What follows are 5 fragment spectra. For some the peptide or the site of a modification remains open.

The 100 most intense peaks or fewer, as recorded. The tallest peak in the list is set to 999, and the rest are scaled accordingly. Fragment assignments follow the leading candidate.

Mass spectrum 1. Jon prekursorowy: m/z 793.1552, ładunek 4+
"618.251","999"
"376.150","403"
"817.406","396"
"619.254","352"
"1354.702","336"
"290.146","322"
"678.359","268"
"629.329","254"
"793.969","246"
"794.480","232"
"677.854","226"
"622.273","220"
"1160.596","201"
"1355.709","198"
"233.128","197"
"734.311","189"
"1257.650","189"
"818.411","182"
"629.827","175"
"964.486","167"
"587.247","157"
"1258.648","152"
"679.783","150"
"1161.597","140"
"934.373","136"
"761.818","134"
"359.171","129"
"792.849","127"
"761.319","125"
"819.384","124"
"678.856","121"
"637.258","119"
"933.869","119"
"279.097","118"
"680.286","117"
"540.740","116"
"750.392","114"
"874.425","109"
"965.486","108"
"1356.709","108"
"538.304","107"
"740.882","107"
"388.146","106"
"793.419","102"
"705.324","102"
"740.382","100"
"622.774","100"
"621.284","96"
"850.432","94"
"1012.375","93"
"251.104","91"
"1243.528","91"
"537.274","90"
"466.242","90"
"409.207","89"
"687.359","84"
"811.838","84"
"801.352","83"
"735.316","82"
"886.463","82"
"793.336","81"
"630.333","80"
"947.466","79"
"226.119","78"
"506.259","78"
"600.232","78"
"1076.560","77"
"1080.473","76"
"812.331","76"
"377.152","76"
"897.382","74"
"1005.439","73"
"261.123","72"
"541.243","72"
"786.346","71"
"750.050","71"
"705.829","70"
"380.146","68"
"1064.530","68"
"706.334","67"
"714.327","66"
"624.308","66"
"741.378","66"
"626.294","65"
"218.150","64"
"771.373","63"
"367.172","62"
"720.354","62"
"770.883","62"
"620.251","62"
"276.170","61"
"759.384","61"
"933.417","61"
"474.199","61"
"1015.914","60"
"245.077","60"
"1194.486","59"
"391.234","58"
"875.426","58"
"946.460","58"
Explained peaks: y8 = 817.406 | y13 = 1354.702 | y13++ M+1 = 678.359 | y12++ = 629.329 | y13++ = 677.854 | y11 = 1160.596 | y13 M+1 = 1355.709 | y12 = 1257.650 | y8 M+1 = 818.411 | y12++ M+1 = 629.827 | y12 M+1 = 1258.648 | y11 M+1 = 1161.597 | y13++ M+2 = 678.856 | y13 M+2 = 1356.709 | PPPVF internal = 538.304 | b13-H2O++ = 705.324 | y6 = 621.284 | b6 = 537.274 | b5 = 466.242 | y8++ = 409.207 | y12++ M+2 = 630.333 | y5 = 506.259 | b13-H2O++ M+1 = 705.829 | b13-H2O++ M+2 = 706.334 | b13++ = 714.327 | b7 = 624.308 | y2 = 218.150 | b4 = 367.172 | y7 = 720.354 | PPPV internal = 391.234 | y9-H2O = 946.460
ID: HASAVASK(cam)EDSWTLFKPPPVFPVDNSSAK
Confidence: 35%
Other candidates: HASAVASKED(cam)SWTLFKPPPVFPVDNSSAK (15%); HASAVASKE(cam)DSWTLFKPPPVFPVDNSSAK (15%); anything else (35%)
The peaks do not settle the modification site.
Precursor neutral mass: 3168.592 Da

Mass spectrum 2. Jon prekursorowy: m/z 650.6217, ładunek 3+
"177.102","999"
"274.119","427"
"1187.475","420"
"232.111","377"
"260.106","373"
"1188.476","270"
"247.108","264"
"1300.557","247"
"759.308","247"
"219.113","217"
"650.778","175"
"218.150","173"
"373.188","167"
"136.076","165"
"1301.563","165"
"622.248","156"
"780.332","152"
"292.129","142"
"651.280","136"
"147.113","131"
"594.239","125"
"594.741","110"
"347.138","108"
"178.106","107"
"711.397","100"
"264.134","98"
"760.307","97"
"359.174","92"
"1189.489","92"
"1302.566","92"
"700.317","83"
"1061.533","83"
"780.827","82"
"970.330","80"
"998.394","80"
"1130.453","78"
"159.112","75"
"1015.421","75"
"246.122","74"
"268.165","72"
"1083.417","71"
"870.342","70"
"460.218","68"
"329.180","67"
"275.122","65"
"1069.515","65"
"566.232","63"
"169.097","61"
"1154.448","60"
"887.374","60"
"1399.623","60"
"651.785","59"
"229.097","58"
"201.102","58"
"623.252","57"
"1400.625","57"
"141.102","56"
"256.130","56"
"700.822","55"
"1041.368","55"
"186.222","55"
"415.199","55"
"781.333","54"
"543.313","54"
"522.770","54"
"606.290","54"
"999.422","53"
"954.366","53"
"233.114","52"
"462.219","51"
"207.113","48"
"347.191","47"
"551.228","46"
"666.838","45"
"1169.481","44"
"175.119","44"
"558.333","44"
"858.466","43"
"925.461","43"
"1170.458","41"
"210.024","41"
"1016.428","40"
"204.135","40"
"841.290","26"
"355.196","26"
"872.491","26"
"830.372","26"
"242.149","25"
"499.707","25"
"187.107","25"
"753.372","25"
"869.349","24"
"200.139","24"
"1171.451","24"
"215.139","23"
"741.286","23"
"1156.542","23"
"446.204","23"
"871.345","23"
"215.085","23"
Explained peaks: a1 = 177.102 | b2-H2O = 274.119 | y10 = 1187.475 | VC(cam)-CO internal = 232.111 | VC(cam) internal = 260.106 | y10 M+1 = 1188.476 | y11 = 1300.557 | y6 = 759.308 | y2 = 218.150 | b3-H2O = 373.188 | y11 M+1 = 1301.563 | y5 = 622.248 | y13++ = 780.332 | b2 = 292.129 | y1 = 147.113 | y10++ = 594.239 | y10++ M+1 = 594.741 | SVC(cam) internal = 347.138 | a1 M+1 = 178.106 | a2 = 264.134 | y6 M+1 = 760.307 | VC(cam)V internal = 359.174 | y10 M+2 = 1189.489 | y11 M+2 = 1302.566 | y12++ = 700.317 | y13++ M+1 = 780.827 | y8-NH3 = 998.394 | y9 = 1130.453 | SV-CO internal = 159.112 | y8 = 1015.421 | y7-NH3 = 870.342 | y3-H2O = 329.180 | b2-H2O M+1 = 275.122 | SV-H2O internal = 169.097 | y7 = 887.374 | y12 = 1399.623 | y5 M+1 = 623.252 | y12 M+1 = 1400.625 | y12++ M+1 = 700.822 | y13++ M+2 = 781.333 | VC(cam)-CO internal M+1 = 233.114 | y4 = 462.219 | y3 = 347.191 | b4 = 551.228 | y8 M+1 = 1016.428 | y8-NH3++ = 499.707 | SV internal = 187.107 | y7-H2O = 869.349 | y2-H2O = 200.139 | SVC(cam)V internal = 446.204 | y7-NH3 M+1 = 871.345
ID: (cam)-FSVC(cam)VLGDQQHC(cam)DEAK
Confidence: 70%
Other candidates: anything else (30%)
Precursor neutral mass: 1948.843 Da

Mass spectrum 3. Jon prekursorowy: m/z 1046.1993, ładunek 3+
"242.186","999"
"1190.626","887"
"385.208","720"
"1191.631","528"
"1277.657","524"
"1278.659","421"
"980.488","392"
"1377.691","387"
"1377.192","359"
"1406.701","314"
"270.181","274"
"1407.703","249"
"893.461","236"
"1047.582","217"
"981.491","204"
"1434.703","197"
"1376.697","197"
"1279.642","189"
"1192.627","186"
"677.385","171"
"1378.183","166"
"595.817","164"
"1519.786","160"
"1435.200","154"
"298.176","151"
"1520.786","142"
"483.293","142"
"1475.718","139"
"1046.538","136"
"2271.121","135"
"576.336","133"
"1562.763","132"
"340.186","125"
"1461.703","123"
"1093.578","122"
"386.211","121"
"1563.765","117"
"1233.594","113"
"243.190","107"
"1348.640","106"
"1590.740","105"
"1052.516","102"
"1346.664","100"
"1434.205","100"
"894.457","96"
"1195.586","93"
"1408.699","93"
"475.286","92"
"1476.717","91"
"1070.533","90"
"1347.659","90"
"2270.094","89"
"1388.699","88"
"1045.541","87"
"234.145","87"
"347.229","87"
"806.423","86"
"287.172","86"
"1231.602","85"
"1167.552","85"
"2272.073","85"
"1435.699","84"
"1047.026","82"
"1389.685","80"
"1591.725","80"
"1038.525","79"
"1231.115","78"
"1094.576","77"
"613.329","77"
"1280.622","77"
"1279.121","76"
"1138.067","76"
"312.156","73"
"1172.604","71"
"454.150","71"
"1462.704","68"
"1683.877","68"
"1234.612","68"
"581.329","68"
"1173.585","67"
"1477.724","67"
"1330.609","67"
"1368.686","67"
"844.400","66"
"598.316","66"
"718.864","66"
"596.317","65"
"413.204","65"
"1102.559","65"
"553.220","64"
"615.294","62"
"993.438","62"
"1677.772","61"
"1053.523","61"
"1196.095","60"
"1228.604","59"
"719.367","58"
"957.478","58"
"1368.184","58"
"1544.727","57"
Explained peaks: a2 = 242.186 | y11 = 1190.626 | b3 = 385.208 | y11 M+1 = 1191.631 | y12 = 1277.657 | y12 M+1 = 1278.659 | y9 = 980.488 | y26++ M+2 = 1377.691 | y26++ M+1 = 1377.192 | y13 = 1406.701 | b2 = 270.181 | y13 M+1 = 1407.703 | y8 = 893.461 | y9 M+1 = 981.491 | y27++ M+1 = 1434.703 | y26++ = 1376.697 | y11 M+2 = 1192.627 | y6 = 677.385 | y26++ M+3 = 1378.183 | y11++ = 595.817 | y14 = 1519.786 | y27++ M+2 = 1435.200 | PVT internal = 298.176 | y14 M+1 = 1520.786 | PVTGK internal = 483.293 | y5 = 576.336 | y10 = 1093.578 | b3 M+1 = 386.211 | a2 M+1 = 243.190 | y27++ = 1434.205 | y8 M+1 = 894.457 | y13 M+2 = 1408.699 | y4 = 475.286 | b20-NH3++ = 1070.533 | y21 = 2270.094 | y13-H2O = 1388.699 | y2 = 234.145 | y3 = 347.229 | y7 = 806.423 | TGK internal = 287.172 | y27++ M+3 = 1435.699 | y10 M+1 = 1094.576 | DPV internal = 312.156 | y11-H2O = 1172.604 | b5 = 581.329 | y26-NH3++ M+1 = 1368.686 | b11++ = 598.316 | b14-H2O++ = 718.864 | y11++ M+1 = 596.317 | DPVT internal = 413.204 | b14-H2O++ M+1 = 719.367 | y26-NH3++ = 1368.184
ID: (cam)-VIDPVTGKPC(cam)AGTTYLESPLSSETTQLSK
Confidence: 75%
Other candidates: anything else (25%)
Precursor neutral mass: 3135.576 Da

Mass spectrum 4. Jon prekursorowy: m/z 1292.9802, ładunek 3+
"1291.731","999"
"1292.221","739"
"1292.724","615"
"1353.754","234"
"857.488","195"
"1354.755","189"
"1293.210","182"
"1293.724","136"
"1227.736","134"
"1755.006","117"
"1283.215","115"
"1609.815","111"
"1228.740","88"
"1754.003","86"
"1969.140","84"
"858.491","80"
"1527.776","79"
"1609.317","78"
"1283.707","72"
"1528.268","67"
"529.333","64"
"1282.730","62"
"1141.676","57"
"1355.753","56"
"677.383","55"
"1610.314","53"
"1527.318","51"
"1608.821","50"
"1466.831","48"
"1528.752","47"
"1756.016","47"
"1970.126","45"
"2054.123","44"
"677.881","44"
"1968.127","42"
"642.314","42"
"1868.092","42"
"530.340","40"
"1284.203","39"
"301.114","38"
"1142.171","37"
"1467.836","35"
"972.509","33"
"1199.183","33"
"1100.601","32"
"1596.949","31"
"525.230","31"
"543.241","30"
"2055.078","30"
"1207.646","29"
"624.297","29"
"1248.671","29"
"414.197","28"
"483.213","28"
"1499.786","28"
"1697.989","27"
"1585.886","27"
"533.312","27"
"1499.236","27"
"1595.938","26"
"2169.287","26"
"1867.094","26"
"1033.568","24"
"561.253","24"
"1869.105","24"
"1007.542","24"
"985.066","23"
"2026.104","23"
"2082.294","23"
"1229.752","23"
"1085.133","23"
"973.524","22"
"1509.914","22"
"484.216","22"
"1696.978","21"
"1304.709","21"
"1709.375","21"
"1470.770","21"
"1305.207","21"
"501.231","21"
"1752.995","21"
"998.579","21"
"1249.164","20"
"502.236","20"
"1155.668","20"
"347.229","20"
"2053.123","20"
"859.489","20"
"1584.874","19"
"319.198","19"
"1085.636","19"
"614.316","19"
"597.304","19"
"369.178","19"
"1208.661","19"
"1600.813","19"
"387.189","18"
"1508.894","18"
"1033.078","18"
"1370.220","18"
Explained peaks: y12 = 1353.754 | y7 = 857.488 | y12 M+1 = 1354.755 | y29++ M+2 = 1609.815 | y7 M+1 = 858.491 | y29++ M+1 = 1609.317 | y12 M+2 = 1355.753 | y12++ = 677.383 | y29++ M+3 = 1610.314 | y29++ = 1608.821 | y13 = 1466.831 | y12++ M+1 = 677.881 | b7-H2O = 642.314 | y13 M+1 = 1467.836 | y8 = 972.509 | y9 = 1100.601 | b6-H2O = 543.241 | y4 = 533.312 | b6 = 561.253 | y23++ = 1304.709 | y23++ M+1 = 1305.207 | y3 = 347.229 | y7 M+2 = 859.489 | VGET internal = 387.189 | y18++ = 1033.078
ID: SSVGETVYGGSDELSDDITQQQLLPGVKDPNLWTVK selected as M+1
Confidence: 80%
Other candidates: anything else (20%)
Precursor neutral mass: 3875.919 Da (M+1 peak)

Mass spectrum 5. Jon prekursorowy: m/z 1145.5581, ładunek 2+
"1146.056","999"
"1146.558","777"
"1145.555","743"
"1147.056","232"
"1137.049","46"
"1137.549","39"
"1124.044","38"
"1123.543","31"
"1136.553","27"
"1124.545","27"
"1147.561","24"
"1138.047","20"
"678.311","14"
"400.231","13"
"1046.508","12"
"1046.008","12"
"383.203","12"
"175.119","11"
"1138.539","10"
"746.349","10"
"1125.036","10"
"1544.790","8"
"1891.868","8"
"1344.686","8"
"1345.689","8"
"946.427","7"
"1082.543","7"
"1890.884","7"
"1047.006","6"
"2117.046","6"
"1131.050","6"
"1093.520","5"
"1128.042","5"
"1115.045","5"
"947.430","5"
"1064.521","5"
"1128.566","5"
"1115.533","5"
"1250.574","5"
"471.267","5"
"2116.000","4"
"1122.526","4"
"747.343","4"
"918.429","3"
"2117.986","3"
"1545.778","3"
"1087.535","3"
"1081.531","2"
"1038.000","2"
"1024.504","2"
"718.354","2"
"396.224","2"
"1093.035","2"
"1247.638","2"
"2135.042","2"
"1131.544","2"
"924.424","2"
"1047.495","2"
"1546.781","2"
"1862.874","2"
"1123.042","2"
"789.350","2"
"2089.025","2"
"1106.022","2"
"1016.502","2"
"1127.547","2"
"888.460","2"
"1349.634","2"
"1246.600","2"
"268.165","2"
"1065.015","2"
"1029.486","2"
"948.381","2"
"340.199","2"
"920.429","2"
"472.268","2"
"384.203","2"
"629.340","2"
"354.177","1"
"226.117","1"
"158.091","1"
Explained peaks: p++ M+1 = 1146.056 | p++ M+2 = 1146.558 | p++ = 1145.555 | p++ M+3 = 1147.056 | p-NH3++ = 1137.049 | p-NH3++ M+1 = 1137.549 | p-H2O++ = 1136.553 | p-NH3++ M+2 = 1138.047 | y4 = 400.231 | y22++ M+1 = 1046.508 | y22++ = 1046.008 | y4-NH3 = 383.203 | y1 = 175.119 | p-NH3++ M+3 = 1138.539 | b8 = 746.349 | y17 = 1544.790 | y15 = 1344.686 | y15 M+1 = 1345.689 | b10 = 946.427 | b21 = 1890.884 | y22++ M+2 = 1047.006 | b10 M+1 = 947.430 | y5 = 471.267 | b24 = 2116.000 | a10 = 918.429 | y12 = 1087.535 | y23++ = 1081.531 | a8 = 718.354 | PGIQ internal = 396.224 | y11 = 1016.502 | y10 = 888.460 | PGI internal = 268.165 | y5 M+1 = 472.268 | y4-NH3 M+1 = 384.203 | y7 = 629.340 | b5 = 354.177 | GAP internal = 226.117 | y1-NH3 = 158.091
ID: AGAPGIQEAEVSAAQGTTGTAPGAR, carrying a sodium ion in place of a proton (+21.982 Da) at an undetermined site
Confidence: 90%
Species: Homo sapiens; Precursor neutral mass: 2289.102 Da

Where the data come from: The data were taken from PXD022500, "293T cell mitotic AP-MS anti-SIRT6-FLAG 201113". Organism(s): Homo sapiens. Sample details: strain: HEK293T; material: cells; treatment: paclitaxel (mitotic arrest); time: mitosis; medium: DMEM with 10% fetal bovine serum; extract: anti-FLAG immunoprecipitation, in-gel digest. Enzyme: trypsin. MS/MS on Q Exactive HF, fragmentation by HCD.